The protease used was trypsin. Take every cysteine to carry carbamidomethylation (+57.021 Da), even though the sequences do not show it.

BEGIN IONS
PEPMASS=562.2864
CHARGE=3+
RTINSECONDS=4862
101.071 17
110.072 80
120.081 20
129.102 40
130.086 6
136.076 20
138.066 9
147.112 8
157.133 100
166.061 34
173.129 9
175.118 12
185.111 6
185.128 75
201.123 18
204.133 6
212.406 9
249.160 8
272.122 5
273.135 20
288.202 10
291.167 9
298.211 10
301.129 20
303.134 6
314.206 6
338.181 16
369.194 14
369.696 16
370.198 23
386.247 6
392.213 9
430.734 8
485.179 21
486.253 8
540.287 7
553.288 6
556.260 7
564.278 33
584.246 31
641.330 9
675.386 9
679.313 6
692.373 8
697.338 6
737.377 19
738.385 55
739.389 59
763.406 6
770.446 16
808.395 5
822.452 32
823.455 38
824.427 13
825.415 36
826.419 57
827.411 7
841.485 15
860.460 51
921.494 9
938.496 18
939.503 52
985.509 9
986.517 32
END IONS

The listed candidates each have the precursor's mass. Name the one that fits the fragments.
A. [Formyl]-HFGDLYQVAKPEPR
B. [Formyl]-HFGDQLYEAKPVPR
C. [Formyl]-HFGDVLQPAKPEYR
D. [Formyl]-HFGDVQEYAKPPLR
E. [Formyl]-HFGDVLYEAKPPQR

The answer is C.

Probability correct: 0.85
Ion assignments:
imm(Q)	101.071
imm(H)	110.072
imm(F)	120.081
imm(Y)	136.076
a(1)	138.066
b(1)	166.061
y(1)	175.118
int(GDV)	272.122
y(2)	338.181
y(7)++	430.734
b(4)	485.179
y(8)-NH3++	486.253
y(4)	564.278
b(5)	584.246
b(6)-H2O	679.313
y(5)	692.373
b(6)	697.338
y(6)	763.406
y(7)	860.460